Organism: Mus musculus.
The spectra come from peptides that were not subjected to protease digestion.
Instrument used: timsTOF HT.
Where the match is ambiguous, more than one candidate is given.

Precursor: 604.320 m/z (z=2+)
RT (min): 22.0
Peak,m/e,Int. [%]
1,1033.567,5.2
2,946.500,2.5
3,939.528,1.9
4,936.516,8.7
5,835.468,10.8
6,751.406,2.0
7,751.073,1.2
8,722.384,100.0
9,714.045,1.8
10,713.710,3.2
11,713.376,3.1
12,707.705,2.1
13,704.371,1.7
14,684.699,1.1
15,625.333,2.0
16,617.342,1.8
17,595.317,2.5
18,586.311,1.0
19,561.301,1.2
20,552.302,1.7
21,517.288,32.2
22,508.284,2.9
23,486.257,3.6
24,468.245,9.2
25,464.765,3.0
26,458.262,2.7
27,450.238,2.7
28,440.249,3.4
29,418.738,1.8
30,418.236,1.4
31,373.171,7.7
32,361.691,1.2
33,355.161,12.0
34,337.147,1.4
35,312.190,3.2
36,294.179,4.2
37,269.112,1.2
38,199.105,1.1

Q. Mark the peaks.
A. y2+ = 269.112, y5+ = 625.333, y6+ = 722.384, y6++ = 361.691, y7+ = 835.468, y7++ = 418.236, y8+ = 936.516, y9+ = 1033.567, y9++ = 517.288, b4+ = 373.171, b5+ = 486.257, b9+ = 939.528, y6-H2O+ = 704.371, y9-H2O++ = 508.284, b4-H2O+ = 355.161, b5-H2O+ = 468.245, a5+ = 458.262, precursor-H2O++ = 595.317, internal-PTI = 312.190, internal-PSRLY = 617.342

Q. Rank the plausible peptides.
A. SSPTIPSRLYS
How sure: firm